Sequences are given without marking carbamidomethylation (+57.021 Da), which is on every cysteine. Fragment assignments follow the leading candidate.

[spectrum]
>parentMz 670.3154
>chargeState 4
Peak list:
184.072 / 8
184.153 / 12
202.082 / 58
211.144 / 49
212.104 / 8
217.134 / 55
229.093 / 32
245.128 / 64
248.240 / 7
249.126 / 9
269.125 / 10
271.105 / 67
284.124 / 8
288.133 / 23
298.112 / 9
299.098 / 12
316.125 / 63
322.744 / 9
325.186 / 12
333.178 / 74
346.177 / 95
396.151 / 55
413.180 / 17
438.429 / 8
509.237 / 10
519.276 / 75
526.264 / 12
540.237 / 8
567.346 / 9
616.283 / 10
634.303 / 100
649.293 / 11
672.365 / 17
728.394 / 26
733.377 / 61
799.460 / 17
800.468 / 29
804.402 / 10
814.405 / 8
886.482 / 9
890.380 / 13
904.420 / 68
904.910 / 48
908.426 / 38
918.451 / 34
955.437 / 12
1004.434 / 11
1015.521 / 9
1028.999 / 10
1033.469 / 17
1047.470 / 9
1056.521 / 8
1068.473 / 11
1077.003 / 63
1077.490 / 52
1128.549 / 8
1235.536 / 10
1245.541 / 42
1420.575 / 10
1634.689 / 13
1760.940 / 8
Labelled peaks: 184.07 b3-H2O | 202.08 b3 | 211.14 internal PI | 212.10 internal NP | 217.13 internal PF-CO | 229.09 internal GGN | 245.13 internal PF | 249.13 internal FT | 269.13 internal GNP | 298.11 b4-H2O | 299.10 b4-NH3 | 316.13 b4 | 325.19 internal NPI | 333.18 y3 | 346.18 internal PFT | 396.15 b5-NH3 | 413.18 b5 | 509.24 b6-NH3 | 519.28 y5 | 526.26 b6 | 616.28 y6-H2O | 634.30 y6 | 649.29 b19+++ | 733.38 y7 | 804.40 y8 | 904.42 y17++ | 918.45 y9 | 1033.47 y10 | 1068.47 y20-NH3++ | 1077.00 y20++ | 1245.54 y12
Possible sequences:
1. SGGNPIPFTPGHRDPDDNAVDSVGEK: firm, 99%
Calculated mass: 2677.2368 Da; Error: -1.6 ppm; Matched intensity: 69%; Bond coverage: 13 of 25; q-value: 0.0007; From protein: Cupin type-1 domain-containing protein (BJF96_g6168, A0A2J8DTG0); Position in protein: 40-65; Taxon: Verticillium dahliae; Precursor neutral mass: 2677.232 Da; Cleavage: one end was not made by the enzyme; Order not fixed by the main ion series: S1-G3, P7-T9, P10-D14, P15-D16, S22-V23, G24-K26

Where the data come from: The sample derives from Verticillium dahliae JR2. The sample: strain: JR2; material: mycelium; medium: potato dextrose medium; time: 72 h growth; extract: GFP-Trap affinity pull-down. Digested with trypsin. The data come from Q Exactive HF. Charge deconvolution was applied to those fragments whose charge was readable.